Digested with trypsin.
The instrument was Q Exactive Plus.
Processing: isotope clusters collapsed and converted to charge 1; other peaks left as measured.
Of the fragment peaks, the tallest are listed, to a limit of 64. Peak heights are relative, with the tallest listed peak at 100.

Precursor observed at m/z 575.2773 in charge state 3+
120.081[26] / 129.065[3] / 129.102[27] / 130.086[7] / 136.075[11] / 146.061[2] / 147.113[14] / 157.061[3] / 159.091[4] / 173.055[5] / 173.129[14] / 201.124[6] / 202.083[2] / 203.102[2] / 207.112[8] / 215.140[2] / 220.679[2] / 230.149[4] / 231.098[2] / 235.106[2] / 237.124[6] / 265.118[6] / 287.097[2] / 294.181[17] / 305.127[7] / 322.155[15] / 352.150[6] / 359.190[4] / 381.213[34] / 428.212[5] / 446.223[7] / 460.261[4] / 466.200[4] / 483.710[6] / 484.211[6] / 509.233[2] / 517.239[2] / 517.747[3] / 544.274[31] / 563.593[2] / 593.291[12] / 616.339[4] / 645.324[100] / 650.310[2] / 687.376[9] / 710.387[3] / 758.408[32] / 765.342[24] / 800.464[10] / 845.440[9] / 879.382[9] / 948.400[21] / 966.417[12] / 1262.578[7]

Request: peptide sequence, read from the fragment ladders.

Given a precursor m/z of 575.2773 and a charge of 3+, the neutral mass equals 1722.810 Da.

Start at 19.018 (water plus a proton) and follow the y series from the C-terminus:
y1 147.113: +128.095 = K
y2 294.181: +147.068 = F
y3 381.213: +87.032 = S
y4 544.274: +163.061 = Y
y5 645.324: +101.050 = T
y6 758.408: +113.084 = L/I
y7 845.440: +87.032 = S
Going from the last y ion to the whole peptide (MH+): 878.38 = a gap, not read here

Take a proton (1.007) as the start and read the b series from the N-terminus:
b2 230.149: +229.142 = perhaps K + T (order unknown)
b3 359.190: +129.041 = E
b4 446.223: +87.033 = S
b5 593.291: +147.068 = F
b6 650.310: +57.019 = G
b7 765.342: +115.032 = D
b8 879.382: +114.040 = N
b9 966.417: +87.035 = S

Putting the steps together: {229.142}ESFGDNSLTYSFK. This is not a full sequence. L stands for leucine or isoleucine, which have the same mass.

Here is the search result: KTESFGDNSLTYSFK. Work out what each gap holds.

The gap of 229.142 is KT, calculated 229.143.
Whole peptide: calculated 1722.810 Da, measured 1722.810.

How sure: 0.99
What each peak is:
- 147.113: y1 +K
- 294.181: y2 +F
- 381.213: y3 +S
- 544.274: y4 +Y
- 645.324: y5 +T
- 758.408: y6 +L
- 845.440: y7 +S
- 230.149: b2 +KT
- 359.190: b3 +E
- 446.223: b4 +S
- 593.291: b5 +F
- 650.310: b6 +G
- 765.342: b7 +D
- 879.382: b8 +N
- 966.417: b9 +S
- 483.710: b9^2
- 129.102: y1-18
- 130.086: y1-17
- 428.212: b4-18
- 948.400: b9-18
- 173.055: int(GD)
- 173.129: int(SL-28)
- 201.124: int(SL)
- 202.083: int(NS)
- 203.102: int(TE-28)
- 207.112: int(SF-28)
- 215.140: int(LT)
- 231.098: int(TE)
- 235.106: int(SF)
- 237.124: int(TY-28)
- 265.118: int(TY)
- 287.097: int(GDN)
- 352.150: int(TYS)
- 120.081: imm(F)
- 136.075: imm(Y)
- 484.211: b9^2 isotope